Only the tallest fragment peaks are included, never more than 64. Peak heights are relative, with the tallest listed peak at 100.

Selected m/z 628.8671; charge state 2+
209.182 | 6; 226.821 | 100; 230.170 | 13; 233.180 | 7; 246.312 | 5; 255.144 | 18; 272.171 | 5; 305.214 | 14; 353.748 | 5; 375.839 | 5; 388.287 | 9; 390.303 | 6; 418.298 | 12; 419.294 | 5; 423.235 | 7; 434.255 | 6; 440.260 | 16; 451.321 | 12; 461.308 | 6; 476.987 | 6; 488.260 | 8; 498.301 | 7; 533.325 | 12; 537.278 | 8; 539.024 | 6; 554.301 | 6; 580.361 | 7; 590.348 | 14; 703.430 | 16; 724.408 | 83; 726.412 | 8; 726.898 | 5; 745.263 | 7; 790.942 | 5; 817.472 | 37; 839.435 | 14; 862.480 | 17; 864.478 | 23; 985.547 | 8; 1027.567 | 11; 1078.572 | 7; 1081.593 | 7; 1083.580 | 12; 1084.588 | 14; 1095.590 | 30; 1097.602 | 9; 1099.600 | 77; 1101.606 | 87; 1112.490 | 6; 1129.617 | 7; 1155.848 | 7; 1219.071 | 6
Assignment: (+304.21)-LDGINPAPR
Match probability: 0.99
Modifications: a TMTpro tag on the N-terminus | Molecular formula: C49[13C]7H94N14[15N]2O16 | Calculated monoisotopic mass: 1255.7209 Da | Intensity explained: 32% | Bond coverage: 6 of 8 | Cleavage: one end was not made by the enzyme | Residues whose order the peaks leave open: P6-A7, P8-R9
Peak annotations: 724.408 = y7+, 817.472 = b5+, 255.144 = y2-NH3+, 440.260 = y4+, 703.430 = b4+, 590.348 = b3+, 305.214 = cleaved tag, 839.435 = y8+, 418.298 = b1+, 533.325 = b2+, 537.278 = y5-NH3+, 423.235 = y4-NH3+, 554.301 = y5+, 390.303 = a1+, 272.171 = y2+

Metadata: Enzymatic digestion was performed using trypsin. The peptides were measured on Orbitrap Fusion Lumos.